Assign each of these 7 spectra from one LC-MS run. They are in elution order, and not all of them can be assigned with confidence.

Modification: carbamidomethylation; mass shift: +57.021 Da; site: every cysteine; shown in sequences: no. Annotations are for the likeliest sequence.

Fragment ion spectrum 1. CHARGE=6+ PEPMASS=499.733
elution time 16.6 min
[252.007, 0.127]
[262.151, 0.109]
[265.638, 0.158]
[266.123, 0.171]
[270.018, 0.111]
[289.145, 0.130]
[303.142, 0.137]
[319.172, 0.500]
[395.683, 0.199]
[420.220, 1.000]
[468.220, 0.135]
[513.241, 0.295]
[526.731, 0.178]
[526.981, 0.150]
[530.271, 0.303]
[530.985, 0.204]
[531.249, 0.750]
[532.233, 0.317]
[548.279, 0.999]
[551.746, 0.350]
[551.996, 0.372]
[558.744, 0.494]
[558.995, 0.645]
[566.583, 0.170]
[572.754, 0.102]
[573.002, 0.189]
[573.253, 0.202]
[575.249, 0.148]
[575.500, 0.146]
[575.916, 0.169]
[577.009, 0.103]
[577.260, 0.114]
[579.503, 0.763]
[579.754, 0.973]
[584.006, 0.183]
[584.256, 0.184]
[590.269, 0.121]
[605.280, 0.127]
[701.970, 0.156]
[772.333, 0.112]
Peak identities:
262.151,y2
319.172,y3
420.220,y4
548.279,y5
266.123,b2
468.220,b4
605.280,b5
303.142,b5^2
395.683,b7^2
532.233,b10^2
575.916,b16^3
701.970,b20^3
530.271,y5-H2O
531.249,y5-NH3
265.638,y5-H2O^2
Match: HQTTHGQTGDTTEHGHPSHGQTIQTGSR 90%
Calculated monoisotopic mass: 2992.3520 Da

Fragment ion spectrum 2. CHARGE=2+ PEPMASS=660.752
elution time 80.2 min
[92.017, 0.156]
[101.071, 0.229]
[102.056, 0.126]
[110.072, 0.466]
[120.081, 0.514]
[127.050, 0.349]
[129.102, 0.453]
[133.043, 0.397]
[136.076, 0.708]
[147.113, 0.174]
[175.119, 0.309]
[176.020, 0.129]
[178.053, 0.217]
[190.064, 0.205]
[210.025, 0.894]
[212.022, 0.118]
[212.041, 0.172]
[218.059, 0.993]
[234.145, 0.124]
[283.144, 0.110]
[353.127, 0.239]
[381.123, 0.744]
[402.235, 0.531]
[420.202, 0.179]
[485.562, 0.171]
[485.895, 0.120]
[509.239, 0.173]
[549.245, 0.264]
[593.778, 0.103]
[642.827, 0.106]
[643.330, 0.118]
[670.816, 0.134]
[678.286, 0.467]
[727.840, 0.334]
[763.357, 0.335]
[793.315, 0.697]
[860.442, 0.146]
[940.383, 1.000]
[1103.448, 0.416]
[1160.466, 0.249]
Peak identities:
175.119,y1
420.202,y3
549.245,y4
678.286,y5
793.315,y6
940.383,y7
1103.448,y8
1160.466,y9
218.059,b2
381.123,b3
133.043,a1
190.064,a2
353.127,a3
102.056,immonium E
120.081,immonium F
136.076,immonium Y
Match: CGYFDEEMNR 99%
Calculated monoisotopic mass: 1319.4911 Da

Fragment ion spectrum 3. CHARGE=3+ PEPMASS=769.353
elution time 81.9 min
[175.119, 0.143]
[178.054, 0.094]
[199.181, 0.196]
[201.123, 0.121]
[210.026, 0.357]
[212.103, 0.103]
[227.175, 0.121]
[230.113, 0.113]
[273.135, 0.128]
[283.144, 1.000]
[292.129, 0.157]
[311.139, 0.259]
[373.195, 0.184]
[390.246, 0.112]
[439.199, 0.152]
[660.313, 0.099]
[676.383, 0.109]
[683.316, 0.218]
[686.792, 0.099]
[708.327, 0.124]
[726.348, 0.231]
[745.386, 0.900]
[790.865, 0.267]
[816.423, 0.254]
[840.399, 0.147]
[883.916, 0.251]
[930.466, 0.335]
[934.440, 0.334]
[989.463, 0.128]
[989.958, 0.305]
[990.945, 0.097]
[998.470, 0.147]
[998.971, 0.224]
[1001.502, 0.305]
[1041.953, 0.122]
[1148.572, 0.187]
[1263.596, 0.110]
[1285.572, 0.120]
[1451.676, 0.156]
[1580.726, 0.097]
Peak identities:
390.246,y3
745.386,y6
373.195,y6^2
816.423,y7
930.466,y8
1001.502,y9
1148.572,y10
1263.596,y11
1451.676,y13
1580.726,y14
790.865,y14^2
840.399,y15^2
883.916,y16^2
934.440,y17^2
998.470,y18^2
311.139,b2
439.199,b3
726.348,b6
989.463,y18-H2O^2
989.958,y18-NH3^2
283.144,a2
212.103,internal QT-H2O
230.113,internal QT
292.129,internal YQ
998.971,y18^2 isotope
Match: FYQTSVESTDFANAPEESRK 90%
Calculated monoisotopic mass: 2305.0499 Da

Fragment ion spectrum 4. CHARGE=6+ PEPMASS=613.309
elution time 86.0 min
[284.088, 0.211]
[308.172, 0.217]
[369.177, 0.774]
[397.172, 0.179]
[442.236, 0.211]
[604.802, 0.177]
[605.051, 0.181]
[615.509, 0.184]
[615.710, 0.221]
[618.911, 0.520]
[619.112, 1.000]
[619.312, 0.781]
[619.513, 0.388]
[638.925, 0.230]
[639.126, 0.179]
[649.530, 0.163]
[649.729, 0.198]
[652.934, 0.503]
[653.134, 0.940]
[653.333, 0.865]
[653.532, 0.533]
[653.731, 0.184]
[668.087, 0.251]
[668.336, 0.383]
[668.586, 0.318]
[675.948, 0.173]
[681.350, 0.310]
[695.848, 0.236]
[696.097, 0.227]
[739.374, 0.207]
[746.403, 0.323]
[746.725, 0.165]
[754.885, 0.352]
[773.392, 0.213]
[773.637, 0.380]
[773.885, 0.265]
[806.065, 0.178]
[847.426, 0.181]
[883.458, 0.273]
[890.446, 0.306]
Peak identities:
746.403,y7
883.458,y8
442.236,y8^2
681.350,y13^2
754.885,y14^2
847.426,y16^2
806.065,y23^3
890.446,y26^3
284.088,b3-H2O
397.172,b4-H2O
Match: EGDIAVHGVQPGVHEAGKEAGQFGQGVHHTLEQAGK 60%

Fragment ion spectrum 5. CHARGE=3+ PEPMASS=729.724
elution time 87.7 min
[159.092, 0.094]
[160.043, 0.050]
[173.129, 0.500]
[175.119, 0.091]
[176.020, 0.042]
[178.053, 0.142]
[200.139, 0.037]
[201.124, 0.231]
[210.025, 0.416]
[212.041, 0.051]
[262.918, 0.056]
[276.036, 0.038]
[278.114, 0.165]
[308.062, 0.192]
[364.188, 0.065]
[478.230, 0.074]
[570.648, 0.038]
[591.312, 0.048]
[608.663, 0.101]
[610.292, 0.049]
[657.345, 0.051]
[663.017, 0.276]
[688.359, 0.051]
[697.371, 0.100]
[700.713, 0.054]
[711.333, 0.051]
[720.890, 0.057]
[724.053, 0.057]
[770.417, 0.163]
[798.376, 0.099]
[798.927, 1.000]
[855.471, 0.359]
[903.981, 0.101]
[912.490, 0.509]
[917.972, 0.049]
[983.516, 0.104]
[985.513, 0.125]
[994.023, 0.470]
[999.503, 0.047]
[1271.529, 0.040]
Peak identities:
175.119,y1
610.292,y6
798.376,y8
770.417,y15^2
798.927,y16^2
855.471,y17^2
912.490,y18^2
608.663,y18^3
994.023,y19^2
663.017,y19^3
700.713,y20^3
201.124,b2
364.188,b3
478.230,b4
591.312,b5
903.981,y18-NH3^2
985.513,y19-NH3^2
173.129,a2
724.053,p-NH3^3
278.114,internal YN
Match: SLYNLGGSKRISISTSGGSFR 90%
Calculated monoisotopic mass: 2186.1444 Da

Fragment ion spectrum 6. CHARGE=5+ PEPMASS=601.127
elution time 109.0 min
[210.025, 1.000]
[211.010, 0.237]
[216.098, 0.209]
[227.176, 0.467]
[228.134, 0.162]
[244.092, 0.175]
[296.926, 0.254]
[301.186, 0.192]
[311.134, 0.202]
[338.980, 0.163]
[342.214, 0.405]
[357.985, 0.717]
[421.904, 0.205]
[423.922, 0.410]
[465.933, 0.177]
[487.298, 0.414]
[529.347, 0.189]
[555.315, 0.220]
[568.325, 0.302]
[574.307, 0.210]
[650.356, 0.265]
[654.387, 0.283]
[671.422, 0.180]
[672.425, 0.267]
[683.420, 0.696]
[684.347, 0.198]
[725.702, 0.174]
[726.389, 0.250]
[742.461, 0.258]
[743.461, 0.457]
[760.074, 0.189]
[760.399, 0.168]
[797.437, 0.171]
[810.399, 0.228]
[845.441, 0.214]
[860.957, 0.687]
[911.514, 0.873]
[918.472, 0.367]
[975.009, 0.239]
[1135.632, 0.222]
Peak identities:
487.298,y4
683.420,y6
342.214,y6^2
911.514,y8
860.957,y15^2
574.307,y15^3
918.472,y16^2
975.009,y17^2
227.176,b2
555.315,b5
654.387,b6
797.437,y7-NH3
216.098,internal TGG
228.134,internal QV
Match: LLEAQVATGGIIDPTSHHHLPMPVAIQR 90%
Calculated monoisotopic mass: 3000.5967 Da

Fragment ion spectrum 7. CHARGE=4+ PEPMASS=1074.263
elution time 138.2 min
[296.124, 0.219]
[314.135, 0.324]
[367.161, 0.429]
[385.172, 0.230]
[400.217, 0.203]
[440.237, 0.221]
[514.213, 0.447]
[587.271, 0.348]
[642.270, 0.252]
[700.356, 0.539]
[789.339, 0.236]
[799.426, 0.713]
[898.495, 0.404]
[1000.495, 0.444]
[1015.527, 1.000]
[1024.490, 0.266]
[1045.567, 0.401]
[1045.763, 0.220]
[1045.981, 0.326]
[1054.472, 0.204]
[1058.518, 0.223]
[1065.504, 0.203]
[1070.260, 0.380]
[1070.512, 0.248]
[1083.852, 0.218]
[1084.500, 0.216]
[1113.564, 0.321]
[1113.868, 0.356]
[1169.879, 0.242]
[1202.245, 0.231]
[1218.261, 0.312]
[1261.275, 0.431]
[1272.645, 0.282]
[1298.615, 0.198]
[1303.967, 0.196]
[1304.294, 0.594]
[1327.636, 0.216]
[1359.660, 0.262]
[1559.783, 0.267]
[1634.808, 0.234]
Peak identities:
440.237,y4
587.271,y5
700.356,y6
799.426,y7
400.217,y7^2
898.495,y8
1045.567,y9
1559.783,y14
1218.261,y31^3
1303.967,y33^3
1327.636,y34^3
314.135,b3
385.172,b4
514.213,b5
642.270,b6
789.339,b7
296.124,b3-H2O
367.161,b4-H2O
1304.294,y33^3 isotope
Match: DPTAEQFQEELEKFQQAIDSREDPVSCAFVVLM(+15.99)AHGR 90%
Calculated monoisotopic mass: 4293.0107 Da

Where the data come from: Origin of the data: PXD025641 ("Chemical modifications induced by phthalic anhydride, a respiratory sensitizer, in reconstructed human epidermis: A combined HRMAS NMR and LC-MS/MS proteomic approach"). Source species: Homo sapiens. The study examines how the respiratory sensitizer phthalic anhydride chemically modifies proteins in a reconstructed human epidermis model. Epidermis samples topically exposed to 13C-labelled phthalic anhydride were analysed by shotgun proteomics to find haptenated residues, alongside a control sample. Recorded for this sample: material: reconstructed human epidermis. Protein cleavage by trypsin. Mass spectrometer: Q Exactive HF.